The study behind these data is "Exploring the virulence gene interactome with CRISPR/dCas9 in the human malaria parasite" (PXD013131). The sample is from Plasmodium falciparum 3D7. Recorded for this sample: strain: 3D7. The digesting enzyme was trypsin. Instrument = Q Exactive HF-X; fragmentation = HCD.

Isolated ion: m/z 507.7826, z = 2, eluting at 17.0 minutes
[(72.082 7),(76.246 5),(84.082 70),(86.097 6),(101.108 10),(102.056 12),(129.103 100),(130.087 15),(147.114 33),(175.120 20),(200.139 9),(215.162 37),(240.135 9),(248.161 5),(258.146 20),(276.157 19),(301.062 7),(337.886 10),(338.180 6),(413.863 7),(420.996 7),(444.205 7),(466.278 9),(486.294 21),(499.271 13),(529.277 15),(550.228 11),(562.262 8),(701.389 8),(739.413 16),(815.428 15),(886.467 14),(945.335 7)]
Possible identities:
  KANGGTPIEK (99%)
PTMs: none
Molecular formula: C43H75N13O15
Calculated mass: 1013.5506 Da
Explained intensity: 71%
Backbone bonds with an ion: 6 of 9
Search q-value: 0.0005
Species: Plasmodium falciparum
Order not fixed by the main ion series: G4-T6, P7-I8
Fragment matches:
- imm(K-NH3), 84.08
- imm(L/I), 86.10
- a1+, 101.11
- imm(E), 102.06
- y1-H2O+, 129.10
- y1-NH3+, 130.09
- y1+, 147.11
- b2+, 200.14
- y2-H2O+, 258.15
- y2+, 276.16
- y4+, 486.29
- p-NH3++, 499.27
- b6+, 529.28
- y7+, 701.39
- b8+, 739.41
- y8+, 815.43
- y9+, 886.47